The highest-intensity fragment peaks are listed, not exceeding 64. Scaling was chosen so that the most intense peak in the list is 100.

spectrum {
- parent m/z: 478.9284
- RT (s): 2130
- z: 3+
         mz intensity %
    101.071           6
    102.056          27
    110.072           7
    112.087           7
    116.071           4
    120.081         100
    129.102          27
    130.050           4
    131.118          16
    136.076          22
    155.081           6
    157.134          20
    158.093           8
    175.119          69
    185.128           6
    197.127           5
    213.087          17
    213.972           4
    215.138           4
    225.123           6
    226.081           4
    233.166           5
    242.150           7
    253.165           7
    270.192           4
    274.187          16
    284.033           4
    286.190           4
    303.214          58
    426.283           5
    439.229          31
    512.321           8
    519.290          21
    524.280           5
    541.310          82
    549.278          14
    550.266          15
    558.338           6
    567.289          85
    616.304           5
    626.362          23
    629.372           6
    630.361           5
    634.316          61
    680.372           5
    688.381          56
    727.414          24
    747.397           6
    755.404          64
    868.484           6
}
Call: RLGVDFIDTDKR
Assignment confidence: confident
Modified residues: none
Chemical formula: C62H103N19O20
Monoisotopic mass: 1433.7627 Da
Mass error: +0.5 ppm
Matched intensity: 52%
Bonds covered: 8 of 11
Measured neutral mass: 1433.763 Da
Stretches of unproven order: R1-L2, G3-V4, T9-D10
Explained peaks:
m/z 112.087: immonium R-NH3
m/z 120.081: immonium F
m/z 158.093: y1-NH3
m/z 175.119: y1
m/z 253.165: b2-NH3
m/z 270.192: b2
m/z 286.190: y2-NH3
m/z 303.214: y2
m/z 426.283: b4
m/z 439.229: y7-NH3++
m/z 519.290: y4
m/z 524.280: b5-NH3
m/z 541.310: b5
m/z 616.304: y5-H2O
m/z 634.316: y5
m/z 688.381: b6
m/z 747.397: y6

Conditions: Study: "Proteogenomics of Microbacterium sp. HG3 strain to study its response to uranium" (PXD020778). Derived from Microbacterium sp. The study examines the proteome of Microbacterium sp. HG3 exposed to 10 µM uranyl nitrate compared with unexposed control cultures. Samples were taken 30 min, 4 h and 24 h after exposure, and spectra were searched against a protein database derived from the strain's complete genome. Recorded for this sample: strain: HG3. Digestion of the proteins employed trypsin. Analysis was carried out on Q Exactive HF.